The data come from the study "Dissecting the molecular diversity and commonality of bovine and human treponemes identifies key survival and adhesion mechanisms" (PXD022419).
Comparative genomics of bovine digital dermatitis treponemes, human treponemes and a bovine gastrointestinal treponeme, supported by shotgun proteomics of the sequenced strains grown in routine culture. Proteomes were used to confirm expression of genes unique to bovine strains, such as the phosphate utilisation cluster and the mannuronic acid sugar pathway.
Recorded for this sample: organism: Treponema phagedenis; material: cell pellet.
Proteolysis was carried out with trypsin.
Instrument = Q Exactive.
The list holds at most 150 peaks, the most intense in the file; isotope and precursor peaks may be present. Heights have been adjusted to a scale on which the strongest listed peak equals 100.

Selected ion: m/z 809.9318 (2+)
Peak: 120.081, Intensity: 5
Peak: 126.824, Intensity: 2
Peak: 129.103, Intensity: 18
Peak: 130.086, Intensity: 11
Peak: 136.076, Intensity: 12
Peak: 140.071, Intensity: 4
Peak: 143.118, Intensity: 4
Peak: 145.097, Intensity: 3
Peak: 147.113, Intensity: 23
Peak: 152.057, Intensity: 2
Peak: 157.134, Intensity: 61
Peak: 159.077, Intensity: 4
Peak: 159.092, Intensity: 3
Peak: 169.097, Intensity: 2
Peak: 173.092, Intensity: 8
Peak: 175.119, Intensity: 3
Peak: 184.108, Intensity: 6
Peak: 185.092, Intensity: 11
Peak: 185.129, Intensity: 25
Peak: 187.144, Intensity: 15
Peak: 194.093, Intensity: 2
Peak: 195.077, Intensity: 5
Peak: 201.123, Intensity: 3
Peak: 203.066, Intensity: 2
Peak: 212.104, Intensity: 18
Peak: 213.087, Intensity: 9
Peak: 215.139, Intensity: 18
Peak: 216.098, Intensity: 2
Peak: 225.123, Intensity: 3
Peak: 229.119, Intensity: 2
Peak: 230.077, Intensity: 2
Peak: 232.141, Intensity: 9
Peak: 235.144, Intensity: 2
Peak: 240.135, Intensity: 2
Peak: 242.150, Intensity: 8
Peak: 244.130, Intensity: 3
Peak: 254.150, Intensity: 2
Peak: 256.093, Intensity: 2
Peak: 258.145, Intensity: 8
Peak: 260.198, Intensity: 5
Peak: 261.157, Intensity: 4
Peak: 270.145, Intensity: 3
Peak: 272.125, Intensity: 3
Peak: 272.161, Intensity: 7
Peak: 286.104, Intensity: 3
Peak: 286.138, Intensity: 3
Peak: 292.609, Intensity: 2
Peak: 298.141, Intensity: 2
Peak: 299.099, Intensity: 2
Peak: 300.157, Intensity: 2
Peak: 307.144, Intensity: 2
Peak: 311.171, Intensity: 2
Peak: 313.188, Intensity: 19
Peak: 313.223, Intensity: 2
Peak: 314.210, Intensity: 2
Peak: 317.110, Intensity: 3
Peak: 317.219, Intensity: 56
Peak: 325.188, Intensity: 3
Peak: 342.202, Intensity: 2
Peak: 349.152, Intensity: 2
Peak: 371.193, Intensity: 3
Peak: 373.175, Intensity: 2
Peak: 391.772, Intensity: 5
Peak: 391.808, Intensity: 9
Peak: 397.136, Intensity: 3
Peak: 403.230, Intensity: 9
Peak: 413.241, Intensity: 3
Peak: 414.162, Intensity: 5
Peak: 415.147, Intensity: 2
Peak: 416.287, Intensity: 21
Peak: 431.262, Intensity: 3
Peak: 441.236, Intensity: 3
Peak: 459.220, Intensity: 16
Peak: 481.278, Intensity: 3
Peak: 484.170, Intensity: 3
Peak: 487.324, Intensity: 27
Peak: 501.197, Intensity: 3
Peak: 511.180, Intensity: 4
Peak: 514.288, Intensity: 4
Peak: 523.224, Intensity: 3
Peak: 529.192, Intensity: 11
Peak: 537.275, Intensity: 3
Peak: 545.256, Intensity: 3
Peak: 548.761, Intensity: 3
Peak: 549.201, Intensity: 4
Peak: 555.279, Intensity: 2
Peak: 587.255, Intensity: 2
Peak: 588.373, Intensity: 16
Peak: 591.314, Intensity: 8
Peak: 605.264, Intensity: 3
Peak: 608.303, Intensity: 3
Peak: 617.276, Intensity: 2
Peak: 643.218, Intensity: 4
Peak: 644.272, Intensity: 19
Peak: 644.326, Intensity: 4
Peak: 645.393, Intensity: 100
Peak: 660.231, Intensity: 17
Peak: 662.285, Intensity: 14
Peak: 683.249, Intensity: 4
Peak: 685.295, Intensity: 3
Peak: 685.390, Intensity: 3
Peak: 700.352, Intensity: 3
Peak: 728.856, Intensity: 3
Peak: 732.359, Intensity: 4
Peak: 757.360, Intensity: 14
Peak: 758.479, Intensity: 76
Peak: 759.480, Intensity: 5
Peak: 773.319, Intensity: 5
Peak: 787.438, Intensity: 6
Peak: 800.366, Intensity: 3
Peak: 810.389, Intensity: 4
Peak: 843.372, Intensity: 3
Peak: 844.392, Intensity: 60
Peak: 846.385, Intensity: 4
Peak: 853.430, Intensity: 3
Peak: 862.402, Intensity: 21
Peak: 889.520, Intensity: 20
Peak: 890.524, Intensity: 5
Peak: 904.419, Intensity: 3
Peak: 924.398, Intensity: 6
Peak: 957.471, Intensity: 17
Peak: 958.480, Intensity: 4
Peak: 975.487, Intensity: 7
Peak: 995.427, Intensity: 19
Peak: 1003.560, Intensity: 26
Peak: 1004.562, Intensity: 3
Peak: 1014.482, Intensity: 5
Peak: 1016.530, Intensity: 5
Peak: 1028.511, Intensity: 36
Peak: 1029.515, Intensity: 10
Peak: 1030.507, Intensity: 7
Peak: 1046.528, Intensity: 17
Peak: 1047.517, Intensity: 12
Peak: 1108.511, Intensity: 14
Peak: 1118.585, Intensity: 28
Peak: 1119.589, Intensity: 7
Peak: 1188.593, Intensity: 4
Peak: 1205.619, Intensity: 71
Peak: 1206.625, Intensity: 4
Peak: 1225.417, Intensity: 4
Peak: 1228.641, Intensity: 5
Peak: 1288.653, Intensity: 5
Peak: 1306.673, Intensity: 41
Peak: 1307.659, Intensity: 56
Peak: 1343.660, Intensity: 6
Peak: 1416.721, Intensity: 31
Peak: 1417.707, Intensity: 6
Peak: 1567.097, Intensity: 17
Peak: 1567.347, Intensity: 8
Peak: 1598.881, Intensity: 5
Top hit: AIQTSDNMLGTAVGLK (prob. 99%)
Molecular formula: C68H119N19O24S
Precursor error: +5.8 ppm
Intensity explained: 49%
Bonds covered: 14 of 15
Neutral mass: 1617.849 Da
Order not fixed by the main ion series: A1-I2
Annotated peaks: 645.393 y7, 758.479 y8, 1205.619 y12, 157.134 a2, 317.219 y3, 1306.673 y13, 1416.721 y14-H2O, 1118.585 y11, 487.324 y5, 1003.560 y10, 185.129 b2, 147.113 y1, 416.287 y4, 889.520 y9, 313.188 b3, 129.103 y1-H2O, 588.373 y6, 130.086 y1-NH3, 242.150 IQ internal, 173.092 TA internal, 272.161 LGT internal, 1119.589 y11 M+1, 1417.707 y14-NH3, 759.480 y8 M+1, 260.198 y2, 890.524 y9 M+1, 1288.653 y13-H2O, 1206.625 y12 M+1, 1188.593 y12-NH3, 159.077 GT internal, 843.372 b8-H2O, 317.110 SDN internal, 1004.562 y10 M+1, 145.097 TA-CO internal, 299.099 SDN-H2O internal, 203.066 SD internal, 254.150 LGT-H2O internal, 230.077 DN internal